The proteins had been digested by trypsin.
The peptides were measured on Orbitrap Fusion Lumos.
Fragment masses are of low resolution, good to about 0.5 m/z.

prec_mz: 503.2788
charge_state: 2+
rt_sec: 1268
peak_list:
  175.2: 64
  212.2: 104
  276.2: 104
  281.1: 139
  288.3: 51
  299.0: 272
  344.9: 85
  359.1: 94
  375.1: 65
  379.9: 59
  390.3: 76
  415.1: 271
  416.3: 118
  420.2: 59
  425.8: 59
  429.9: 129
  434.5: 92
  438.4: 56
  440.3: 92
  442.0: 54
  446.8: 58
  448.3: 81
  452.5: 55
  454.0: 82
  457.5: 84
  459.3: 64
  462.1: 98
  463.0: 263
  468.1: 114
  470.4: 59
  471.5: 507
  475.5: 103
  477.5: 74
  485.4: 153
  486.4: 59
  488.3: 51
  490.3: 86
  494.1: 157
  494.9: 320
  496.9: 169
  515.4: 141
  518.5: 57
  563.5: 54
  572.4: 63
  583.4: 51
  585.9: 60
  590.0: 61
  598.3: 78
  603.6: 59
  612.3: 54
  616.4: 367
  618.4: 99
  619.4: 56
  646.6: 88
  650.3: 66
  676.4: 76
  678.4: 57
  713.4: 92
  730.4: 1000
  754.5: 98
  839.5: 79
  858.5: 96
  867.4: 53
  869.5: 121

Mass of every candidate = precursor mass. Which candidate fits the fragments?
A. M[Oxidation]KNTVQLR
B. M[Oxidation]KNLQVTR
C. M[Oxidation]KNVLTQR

Answer: A (M[Oxidation]KNTVQLR). Matched b and y ions per candidate: 11 for A, 9 for B and 8 for C.

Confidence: secure, 99%
Explained peaks: y1+ 175.2, b2+ 276.2, y2+ 288.3, b3+ 390.3, y3+ 416.3, y7++ 429.9, y4+ 515.4, b5-H2O+ 572.4, y5-H2O+ 598.3, y5+ 616.4, y6-NH3+ 713.4, y6+ 730.4, y7+ 858.5